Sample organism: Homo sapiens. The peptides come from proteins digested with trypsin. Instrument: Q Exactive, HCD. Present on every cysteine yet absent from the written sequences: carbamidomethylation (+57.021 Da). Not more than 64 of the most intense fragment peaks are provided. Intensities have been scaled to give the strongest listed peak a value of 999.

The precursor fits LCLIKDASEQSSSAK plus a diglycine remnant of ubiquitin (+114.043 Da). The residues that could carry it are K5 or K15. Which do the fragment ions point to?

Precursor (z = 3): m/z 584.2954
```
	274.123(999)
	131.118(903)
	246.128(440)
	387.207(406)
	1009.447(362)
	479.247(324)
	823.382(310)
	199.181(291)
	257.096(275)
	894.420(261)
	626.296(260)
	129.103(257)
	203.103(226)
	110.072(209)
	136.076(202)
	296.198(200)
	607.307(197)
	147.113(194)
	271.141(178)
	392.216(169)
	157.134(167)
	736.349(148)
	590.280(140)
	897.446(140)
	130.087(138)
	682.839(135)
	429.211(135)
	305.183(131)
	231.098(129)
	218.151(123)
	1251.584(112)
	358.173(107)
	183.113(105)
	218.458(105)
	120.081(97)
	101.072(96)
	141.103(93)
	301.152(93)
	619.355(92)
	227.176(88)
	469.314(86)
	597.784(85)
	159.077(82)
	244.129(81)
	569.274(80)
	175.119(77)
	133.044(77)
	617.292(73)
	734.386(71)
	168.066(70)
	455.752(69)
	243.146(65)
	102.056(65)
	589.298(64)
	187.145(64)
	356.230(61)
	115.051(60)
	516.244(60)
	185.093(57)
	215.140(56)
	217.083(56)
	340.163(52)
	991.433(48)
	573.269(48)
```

The site is K5: LCLIK[GG]DASEQSSSAK. The ion evidence from y5 at 479.247, y8 at 823.382 and y10 at 1009.447 matches a modified K5 and not a modification on K15.

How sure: near certain
Fragment assignments: Q immonium 101.072, E immonium 102.056, y1-H2O 129.103, y1-NH3 130.087, C(cam) immonium 133.044, y1 147.113, internal AS 159.077, internal LI-CO 199.181, internal SE 217.083, y2 218.151, internal LI 227.176, a2 246.128, b2 274.123, y3 305.183, internal IK[GG] 356.230, internal K[GG]D 358.173, b3 387.207, y4 392.216, internal K[GG]DA 429.211, internal LIK[GG] 469.314, y5 479.247, internal K[GG]DAS 516.244, y6-H2O 589.298, y6-NH3 590.280, y6 607.307, y11-H2O(2+) 617.292, y11(2+) 626.296, y12(2+) 682.839, y7 736.349, y8 823.382, y9 894.420, y10-H2O 991.433, y10 1009.447, y11 1251.584